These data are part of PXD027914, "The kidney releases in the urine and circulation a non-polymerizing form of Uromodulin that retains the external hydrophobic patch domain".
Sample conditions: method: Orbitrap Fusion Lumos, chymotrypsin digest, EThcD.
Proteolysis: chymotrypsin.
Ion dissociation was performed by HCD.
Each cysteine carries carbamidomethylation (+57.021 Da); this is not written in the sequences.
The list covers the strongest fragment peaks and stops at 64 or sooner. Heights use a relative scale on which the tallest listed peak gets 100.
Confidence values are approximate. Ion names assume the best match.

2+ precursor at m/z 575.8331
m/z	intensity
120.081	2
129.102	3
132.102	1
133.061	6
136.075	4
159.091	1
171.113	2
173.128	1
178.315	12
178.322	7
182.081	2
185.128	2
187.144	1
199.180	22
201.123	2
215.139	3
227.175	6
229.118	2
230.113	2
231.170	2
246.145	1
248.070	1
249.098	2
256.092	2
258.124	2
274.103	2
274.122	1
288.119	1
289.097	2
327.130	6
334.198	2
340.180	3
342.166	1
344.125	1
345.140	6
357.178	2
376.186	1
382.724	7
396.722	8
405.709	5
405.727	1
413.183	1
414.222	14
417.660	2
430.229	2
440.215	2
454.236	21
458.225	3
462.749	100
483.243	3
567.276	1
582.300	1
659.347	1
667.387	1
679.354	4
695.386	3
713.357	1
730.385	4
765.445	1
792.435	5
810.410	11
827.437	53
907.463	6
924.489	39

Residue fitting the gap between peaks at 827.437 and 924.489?
The distance between the peaks is 97.052, which fits the residue mass of proline (P), 97.053.

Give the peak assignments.
- y1, 133.061
- y2, 246.145
- y5, 659.347
- y6, 730.385
- y7, 827.437
- y7++, 414.222
- y8, 924.489
- y8++, 462.749
- b2, 227.175
- y2-NH3, 229.118
- y3-NH3, 357.178
- y6-NH3, 713.357
- y7-NH3, 810.410
- y7-NH3++, 405.709
- y8-NH3, 907.463
- y8-NH3++, 454.236
- a2, 199.180
- internal PAREQ, 582.300
- internal PPAREQ, 679.354
- internal PAREQL, 695.386

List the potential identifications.
LLPPAREQLN
ID confidence: 99%

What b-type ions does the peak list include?
b2.

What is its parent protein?
Immunoglobulin heavy constant mu (IGHM, P01871), residues 333 to 342; it is shared, with other genes numbering 1.

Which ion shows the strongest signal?
The peak at m/z 462.749 belongs to y8++, i.e. the last 8 residues (PPAREQLN), charge 2+.